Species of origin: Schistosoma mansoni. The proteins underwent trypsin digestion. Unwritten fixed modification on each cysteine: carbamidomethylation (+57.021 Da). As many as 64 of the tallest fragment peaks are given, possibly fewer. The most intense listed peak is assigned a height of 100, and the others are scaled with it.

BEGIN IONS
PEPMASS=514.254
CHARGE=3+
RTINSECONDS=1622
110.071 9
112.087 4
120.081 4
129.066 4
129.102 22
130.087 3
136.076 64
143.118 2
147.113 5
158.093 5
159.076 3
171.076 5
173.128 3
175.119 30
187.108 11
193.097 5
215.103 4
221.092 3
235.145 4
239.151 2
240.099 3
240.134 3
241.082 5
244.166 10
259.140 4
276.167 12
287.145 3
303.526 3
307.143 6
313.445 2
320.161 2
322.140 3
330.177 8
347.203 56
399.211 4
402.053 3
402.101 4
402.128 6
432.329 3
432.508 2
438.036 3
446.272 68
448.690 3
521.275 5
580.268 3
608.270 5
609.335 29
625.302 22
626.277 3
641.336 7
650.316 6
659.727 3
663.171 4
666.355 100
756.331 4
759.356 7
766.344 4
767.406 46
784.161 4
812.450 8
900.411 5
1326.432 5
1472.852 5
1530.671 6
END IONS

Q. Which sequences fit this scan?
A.
1) QKQEEMTGYVATR (99%)

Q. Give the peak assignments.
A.
666.355 → y6
446.272 → y4
136.076 → Y immonium
347.203 → y3
767.406 → y7
175.119 → y1
609.335 → y5
276.167 → y2
330.177 → y3-NH3
193.097 → internal GY-CO
158.093 → y1-NH3
259.140 → y2-NH3
112.087 → R-NH3 immonium
756.331 → b6-H2O
626.277 → b5-NH3
322.140 → internal TGY
240.134 → b2-NH3
221.092 → internal GY
159.076 → internal TG
320.161 → internal GYV
239.151 → b2-H2O

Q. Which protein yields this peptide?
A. mitogen-activated protein kinase (A0A3Q0KM47), residues 177 to 189; number of other genes with the same peptide: 1.

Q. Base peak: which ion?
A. The peak at m/z 666.355 is assigned to y6, which represents the last 6 residues (GYVATR), charge 1+.

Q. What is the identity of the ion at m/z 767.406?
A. The ion at m/z 767.406 is y7, corresponding to the last 7 residues (TGYVATR), charge 1+.